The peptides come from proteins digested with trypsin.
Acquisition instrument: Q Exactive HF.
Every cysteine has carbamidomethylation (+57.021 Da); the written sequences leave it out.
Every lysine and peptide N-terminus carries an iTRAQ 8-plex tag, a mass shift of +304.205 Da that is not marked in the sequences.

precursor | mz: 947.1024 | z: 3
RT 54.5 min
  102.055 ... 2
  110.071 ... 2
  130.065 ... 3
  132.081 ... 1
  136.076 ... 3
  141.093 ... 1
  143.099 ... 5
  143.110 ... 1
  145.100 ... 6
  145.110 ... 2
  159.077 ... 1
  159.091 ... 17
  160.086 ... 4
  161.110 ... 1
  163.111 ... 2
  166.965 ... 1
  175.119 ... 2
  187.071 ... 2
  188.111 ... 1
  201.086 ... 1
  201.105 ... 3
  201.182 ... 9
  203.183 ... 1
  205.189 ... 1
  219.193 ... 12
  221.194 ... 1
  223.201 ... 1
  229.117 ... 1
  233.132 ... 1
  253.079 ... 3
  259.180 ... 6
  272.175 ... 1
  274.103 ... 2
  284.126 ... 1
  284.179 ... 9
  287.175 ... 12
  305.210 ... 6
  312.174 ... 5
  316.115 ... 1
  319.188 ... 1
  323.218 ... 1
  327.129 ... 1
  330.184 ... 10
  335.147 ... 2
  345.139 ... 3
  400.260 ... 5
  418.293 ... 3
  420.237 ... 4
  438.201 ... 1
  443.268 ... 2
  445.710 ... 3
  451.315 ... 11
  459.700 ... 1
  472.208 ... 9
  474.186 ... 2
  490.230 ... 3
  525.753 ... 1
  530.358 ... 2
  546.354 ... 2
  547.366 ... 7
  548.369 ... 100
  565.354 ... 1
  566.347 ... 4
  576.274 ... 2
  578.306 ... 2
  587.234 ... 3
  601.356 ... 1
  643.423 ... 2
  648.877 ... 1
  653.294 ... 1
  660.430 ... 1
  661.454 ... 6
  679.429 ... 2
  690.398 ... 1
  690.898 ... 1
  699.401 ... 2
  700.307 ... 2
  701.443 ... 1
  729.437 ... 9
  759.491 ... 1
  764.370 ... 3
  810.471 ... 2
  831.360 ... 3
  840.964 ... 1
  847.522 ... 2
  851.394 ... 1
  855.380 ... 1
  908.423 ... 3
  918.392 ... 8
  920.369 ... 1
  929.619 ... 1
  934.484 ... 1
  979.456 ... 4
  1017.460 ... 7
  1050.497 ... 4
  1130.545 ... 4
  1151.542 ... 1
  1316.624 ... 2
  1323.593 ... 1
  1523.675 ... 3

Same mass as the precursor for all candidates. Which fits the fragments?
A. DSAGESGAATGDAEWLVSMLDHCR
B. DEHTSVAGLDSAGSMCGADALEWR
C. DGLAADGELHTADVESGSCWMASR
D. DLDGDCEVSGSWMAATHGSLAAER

Answer: A
The b and y ions that match come to 21 for A, 2 for B, 2 for C and 2 for D.

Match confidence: almost certain
Peak labels:
E immonium: 102.06
H immonium: 110.07
W immonium: 159.09
y1+: 175.12
int GES: 274.10
cleaved tag: 305.21
int DAE: 316.12
y2+: 335.15
int SAGE: 345.14
b1+: 420.24
y7++: 459.70
y3+: 472.21
b3+: 578.31
y4+: 587.23
y5+: 700.31
b5+: 764.37
y6+: 831.36
b6+: 851.39
b7+: 908.42
y7+: 918.39
b8+: 979.46
y8+: 1017.46
b9+: 1050.50
y9+: 1130.55
b10+: 1151.54
y10+: 1316.62
b12+: 1323.59
b14+: 1523.68